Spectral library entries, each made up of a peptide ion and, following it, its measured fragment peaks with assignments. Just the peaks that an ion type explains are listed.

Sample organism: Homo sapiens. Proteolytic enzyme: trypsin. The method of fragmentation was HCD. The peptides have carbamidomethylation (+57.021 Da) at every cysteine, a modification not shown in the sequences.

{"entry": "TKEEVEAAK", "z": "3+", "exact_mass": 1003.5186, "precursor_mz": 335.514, "mz_values": [129.102, 130.086, 147.113, 173.092, 183.076, 200.139, 201.087, 201.123, 212.139, 218.150, 229.118, 230.150, 231.098, 240.135, 241.082, 258.144, 259.092, 289.187, 340.150, 341.182, 358.161, 359.192, 387.187, 400.218, 418.229, 460.239, 470.224, 488.234, 517.299, 569.292, 587.303], "intensity_values": [100, 52, 86, 6, 7, 10, 10, 7, 9, 59, 5, 24, 5, 7, 7, 5, 9, 51, 4, 17, 4, 20, 6, 57, 44, 5, 19, 35, 5, 5, 6], "assignment": ["y1-H2O", "y1-NH3", "y1", "internal-EA-CO", "internal-EA-H2O", "y2-H2O", "internal-EA", "y2-NH3", "b2-H2O", "y2", "internal-EV", "b2", "internal-EE-CO", "internal-KE-H2O", "internal-EE-H2O", "internal-KE", "internal-EE", "y3", "internal-EEV-H2O", "b3-H2O", "internal-EEV", "b3", "internal-KEE", "y4-H2O", "y4", "a4", "b4-H2O", "b4", "y5", "b5-H2O", "b5"]}
Est. probability: 99%

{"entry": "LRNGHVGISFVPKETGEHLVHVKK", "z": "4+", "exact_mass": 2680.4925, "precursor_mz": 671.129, "mz_values": [207.112, 226.154, 228.170, 235.107, 237.134, 258.144, 275.207, 289.661, 339.196, 355.196, 367.706, 374.275, 424.247, 458.759, 467.764, 501.284, 511.334, 532.293, 541.298, 550.316, 578.314, 590.832, 610.408, 612.342, 638.850, 642.311, 653.678, 677.383, 691.371, 723.492, 734.404, 742.921, 751.427, 800.958, 819.487, 847.487, 860.540, 918.011, 1003.059, 1086.085, 1147.659, 1152.658, 1180.660, 1276.694, 1501.840], "intensity_values": [11, 32, 9, 24, 23, 8, 34, 62, 25, 9, 100, 16, 35, 56, 57, 11, 20, 44, 30, 11, 87, 18, 17, 25, 10, 15, 12, 13, 10, 16, 27, 11, 81, 12, 9, 10, 9, 21, 15, 10, 13, 20, 27, 11, 24], "assignment": ["internal-SF-CO", "internal-PK", "internal-VK", "internal-SF", "internal-HV", "internal-KE", "y2", "b5++", "b6++", "internal-PKE", "b7++", "y3", "b8++", "b9-H2O++", "b9++", "y13+++", "y4", "b10-H2O++", "b10++", "a5", "b5", "b11++", "y5", "y16+++", "y11++", "internal-PKETGE", "b18+++", "b6", "b19+++", "y6", "b7", "y13-NH3++", "y13++", "y14++", "a8", "b8", "y7", "y16++", "y18++", "b20++", "y10", "a11", "b11", "y11", "y13"]}
Est. probability: 99%

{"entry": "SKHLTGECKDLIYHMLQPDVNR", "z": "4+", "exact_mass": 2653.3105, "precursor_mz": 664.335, "mz_values": [101.071, 102.055, 104.053, 110.071, 133.043, 136.075, 175.118, 198.123, 215.139, 216.133, 223.155, 251.149, 300.658, 301.128, 335.182, 388.229, 466.276, 503.257, 521.261, 555.281, 561.616, 561.948, 600.309, 605.292, 711.344, 728.368, 749.892, 753.390, 768.057, 773.386, 807.404, 813.734, 841.452, 841.920, 972.489, 1044.502, 1095.018], "intensity_values": [15, 10, 14, 77, 8, 31, 18, 8, 36, 24, 10, 21, 18, 11, 10, 25, 8, 11, 9, 9, 12, 18, 100, 8, 10, 29, 9, 11, 9, 16, 12, 14, 35, 14, 19, 23, 8], "assignment": ["imm Q", "imm E", "imm M", "imm H", "imm C(cam)", "imm Y", "y1", "b2-H2O", "internal-LT", "b2", "internal-HL-CO", "internal-HL", "y5++", "internal-YH", "b3-H2O", "y3", "b4", "y4", "b9++", "y9++", "b14+++", "b14+++ M+1", "y5", "b15+++", "y6-NH3", "y6", "y12++", "b7", "y19+++", "b13++", "y13++", "y20+++", "y7", "b14++", "y8", "y17++", "y18++"]}
Est. probability: 99%

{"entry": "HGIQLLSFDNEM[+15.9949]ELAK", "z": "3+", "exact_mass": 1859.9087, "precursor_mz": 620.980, "mz_values": [110.072, 120.081, 129.103, 130.087, 147.113, 195.089, 201.124, 207.114, 218.151, 218.620, 235.108, 263.104, 308.174, 331.235, 375.219, 436.232, 460.277, 521.323, 543.318, 549.317, 607.317, 634.405, 662.399, 731.425, 736.363, 749.430, 850.396, 901.429, 948.406, 965.425, 1112.495, 1182.514, 1199.536], "intensity_values": [33, 91, 14, 11, 15, 9, 16, 27, 16, 7, 15, 10, 12, 10, 8, 51, 8, 12, 7, 100, 12, 9, 33, 22, 8, 18, 12, 8, 9, 25, 8, 7, 17], "assignment": ["imm H", "imm F", "y1-H2O", "y1-NH3", "y1", "b2", "y2-NH3", "internal-SF-CO", "y2", "b4++", "internal-SF", "internal-FD", "b3", "y3", "b7++", "b4", "y4", "a5", "y5-CH4SO", "b5", "y5", "a6", "b6", "b7-H2O", "y6", "b7", "y7", "y8-CH4SO", "y8-NH3", "y8", "y9", "y10-NH3", "y10"]}
Est. probability: 99%

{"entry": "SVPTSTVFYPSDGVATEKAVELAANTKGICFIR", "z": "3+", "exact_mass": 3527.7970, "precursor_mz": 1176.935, "mz_values": [268.129, 286.138, 300.119, 387.187, 456.208, 486.253, 555.279, 595.298, 654.348, 765.403, 994.543, 1046.554, 1108.586, 1124.602, 1179.624, 1225.629, 1250.660, 1265.169, 1265.653, 1274.168, 1347.180, 1355.697, 1363.735, 1420.710, 1429.236, 1478.775, 1492.780, 1591.844, 1662.903, 1671.845, 1790.978, 1920.057, 2021.072, 2092.117, 2547.312], "intensity_values": [16, 4, 4, 12, 7, 11, 4, 4, 3, 17, 4, 3, 11, 20, 18, 8, 19, 11, 16, 100, 8, 38, 16, 3, 36, 9, 21, 19, 17, 3, 11, 5, 4, 8, 4], "assignment": ["internal-PTS-H2O", "internal-PTS", "internal-PSD", "internal-PTST", "internal-PSDGV", "internal-PTSTV", "b6-H2O", "y4", "b7-H2O", "y6", "y8", "y19++", "y9", "y21++", "y10", "y23++", "y11", "y24-H2O++", "y24-NH3++", "y24++", "y25-NH3++", "y25++", "y12", "y26-NH3++", "y26++", "y27++", "y13", "y14", "y15", "y31++", "y16", "y17", "y18", "y19", "y24"]}
Est. probability: 95%